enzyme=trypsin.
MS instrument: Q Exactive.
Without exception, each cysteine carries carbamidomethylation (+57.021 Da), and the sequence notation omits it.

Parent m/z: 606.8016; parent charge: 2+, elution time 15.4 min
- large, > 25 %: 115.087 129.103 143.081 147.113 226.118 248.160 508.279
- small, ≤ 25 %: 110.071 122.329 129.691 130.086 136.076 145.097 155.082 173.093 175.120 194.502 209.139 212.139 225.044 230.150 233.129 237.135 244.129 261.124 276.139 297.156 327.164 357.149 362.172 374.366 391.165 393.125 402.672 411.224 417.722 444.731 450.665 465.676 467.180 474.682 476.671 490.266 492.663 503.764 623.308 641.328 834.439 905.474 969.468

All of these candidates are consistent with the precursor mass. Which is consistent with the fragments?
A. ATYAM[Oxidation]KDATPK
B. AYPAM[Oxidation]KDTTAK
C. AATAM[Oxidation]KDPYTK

Final answer: C, AATAM[Oxidation]KDPYTK. A count of matched b and y ions gives 2 for A, 1 for B and 8 for C.

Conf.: 0.99
Peaks accounted for: 147.113 -> y1, 248.160 -> y2, 411.224 -> y3, 508.279 -> y4, 623.308 -> y5, 969.468 -> y8, 143.081 -> b2, 244.129 -> b3, 129.103 -> y1-H2O, 130.086 -> y1-NH3, 230.150 -> y2-H2O, 490.266 -> y4-H2O, 834.439 -> y7-CH4SO, 905.474 -> y8-CH4SO, 226.118 -> b3-H2O, 297.156 -> b4-H2O, 641.328 -> b7-CH4SO, 115.087 -> a2, 145.097 -> AT-CO internal, 155.082 -> AT-H2O internal, 173.093 -> AT internal, 233.129 -> PY-CO internal, 261.124 -> PY internal, 276.139 -> M[Oxidation]K internal, 362.172 -> PYT internal, 391.165 -> M[Oxidation]KD internal, 136.076 -> Y immonium